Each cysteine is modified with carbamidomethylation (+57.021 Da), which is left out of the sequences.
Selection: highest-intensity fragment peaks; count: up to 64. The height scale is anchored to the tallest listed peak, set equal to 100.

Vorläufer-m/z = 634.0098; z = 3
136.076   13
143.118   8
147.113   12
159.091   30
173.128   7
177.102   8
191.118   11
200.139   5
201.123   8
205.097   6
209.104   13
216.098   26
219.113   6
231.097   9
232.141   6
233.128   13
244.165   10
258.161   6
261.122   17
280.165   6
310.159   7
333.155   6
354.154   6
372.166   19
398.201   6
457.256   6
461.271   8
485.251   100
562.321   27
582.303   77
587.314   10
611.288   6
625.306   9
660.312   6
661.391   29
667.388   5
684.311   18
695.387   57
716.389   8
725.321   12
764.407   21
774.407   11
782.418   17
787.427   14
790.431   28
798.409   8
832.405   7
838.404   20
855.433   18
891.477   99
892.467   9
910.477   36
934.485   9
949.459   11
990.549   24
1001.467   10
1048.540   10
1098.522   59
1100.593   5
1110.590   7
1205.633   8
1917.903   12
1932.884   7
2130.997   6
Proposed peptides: {"HAYIPISQVTEVTNTVK": "99%"}
Mods: none | Share of listed intensity explained: 61% | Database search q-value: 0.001 | Taxon: Arabidopsis thaliana | Measured neutral mass: 1899.008 Da | Residues the ladder does not order: H1-A2, N14-V16
Peak assignments:
* 147.11 = y1
* 461.27 = y4
* 562.32 = y5
* 661.39 = y6
* 790.43 = y7
* 891.48 = y8
* 990.55 = y9
* 1205.63 = y11
* 209.10 = b2
* 372.17 = b3
* 485.25 = b4
* 582.30 = b5
* 695.39 = b6
* 782.42 = b7
* 910.48 = b8
* 1110.59 = b10
* 1100.59 = y10-H2O
* 354.15 = b3-H2O
* 764.41 = b7-H2O
* 892.47 = b8-H2O
* 457.26 = a4
* 667.39 = a6
* 173.13 = internal-IS-CO
* 201.12 = internal-IS
* 216.10 = internal-SQ
* 231.10 = internal-TE
* 136.08 = immonium Y

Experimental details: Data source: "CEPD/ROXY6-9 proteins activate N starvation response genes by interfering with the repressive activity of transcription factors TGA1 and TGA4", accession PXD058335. Source species: Arabidopsis thaliana. Roots labeled with 150 µM biotin for 1 h; streptavidin bead enrichment of biotinylated proteins, SDS-PAGE in-gel trypsin digest, C18 StageTip cleanup; nanoLC-MS/MS on Q Exactive HF, DDA top10 HCD. Experimental condition: strain: Col-0; material: root; treatment: biotin 150 µM, 1 h; extract: streptavidin pull-down of biotinylated proteins. Protease for the digest: trypsin. Acquired on Q Exactive HF. Fragments with a clear isotope pattern were recalculated as singly charged ions.